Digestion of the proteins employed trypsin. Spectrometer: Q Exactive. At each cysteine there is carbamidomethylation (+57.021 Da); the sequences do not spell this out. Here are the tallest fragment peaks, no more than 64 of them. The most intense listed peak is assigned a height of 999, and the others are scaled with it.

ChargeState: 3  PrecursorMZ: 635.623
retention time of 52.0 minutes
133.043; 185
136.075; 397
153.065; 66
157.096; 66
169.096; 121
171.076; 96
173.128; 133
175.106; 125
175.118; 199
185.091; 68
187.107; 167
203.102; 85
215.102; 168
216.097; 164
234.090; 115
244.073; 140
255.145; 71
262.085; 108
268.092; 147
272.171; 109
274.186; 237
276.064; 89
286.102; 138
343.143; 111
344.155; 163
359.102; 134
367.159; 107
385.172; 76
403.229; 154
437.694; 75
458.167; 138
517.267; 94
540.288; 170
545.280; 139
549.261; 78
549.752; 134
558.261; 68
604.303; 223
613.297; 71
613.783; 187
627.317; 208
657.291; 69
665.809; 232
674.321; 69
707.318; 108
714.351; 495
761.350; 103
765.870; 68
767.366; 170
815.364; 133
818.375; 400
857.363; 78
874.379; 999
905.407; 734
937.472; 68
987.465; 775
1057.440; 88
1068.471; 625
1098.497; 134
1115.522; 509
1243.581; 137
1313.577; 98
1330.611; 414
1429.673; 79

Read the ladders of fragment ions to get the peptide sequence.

Neutral precursor mass: 1903.847 Da, from m/z 635.623 at charge 3+.

Take water plus a proton (19.018) as the start and read the y series from the C-terminus:
y1 175.118: +156.100 = R
y2 274.186: +99.068 = V
y3 403.229: +129.043 = E
y4 540.288: +137.059 = H
y5 627.317: +87.029 = S
y6 714.351: +87.034 = S
y7 874.379: +160.028 = C(+57.02)
y8 987.465: +113.086 = L/I
y9 1115.522: +128.057 = Q
y10 1243.581: +128.059 = Q
y11 1330.611: +87.030 = S
y12 1429.673: +99.062 = V
MH+ exceeds the last y ion by 475.18, corresponding to an unresolved gap

Result: <475.18>VSQQLCSSHEVR, incomplete where a mass is shown. L is written for L/I.

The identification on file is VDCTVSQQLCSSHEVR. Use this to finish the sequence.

- VDC[+57.0215]T: calculated 475.174, observed 475.18
Calculated mass 1903.852 Da; observed 1903.847 Da.

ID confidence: almost certain, 99%
Peak labels: [(133.043, "Imm-C(cam)"), (175.118, "y1"), (187.107, "a2"), (215.102, "b2"), (216.097, "int. SQ"), (234.090, "int. CT-CO"), (244.073, "int. CT-H2O"), (262.085, "int. CT"), (274.186, "y2"), (276.064, "int. DC"), (344.155, "int. SQQ"), (403.229, "y3"), (437.694, "y7^2"), (458.167, "b4-H2O"), (540.288, "y4"), (549.261, "y9-H2O^2"), (549.752, "y9-NH3^2"), (558.261, "y9^2"), (613.783, "y10-NH3^2"), (627.317, "y5"), (657.291, "y11-NH3^2"), (665.809, "y11^2"), (714.351, "y6"), (765.870, "y13^2"), (874.379, "y7"), (987.465, "y8"), (1098.497, "y9-NH3"), (1115.522, "y9"), (1243.581, "y10"), (1313.577, "y11-NH3"), (1330.611, "y11"), (1429.673, "y12")]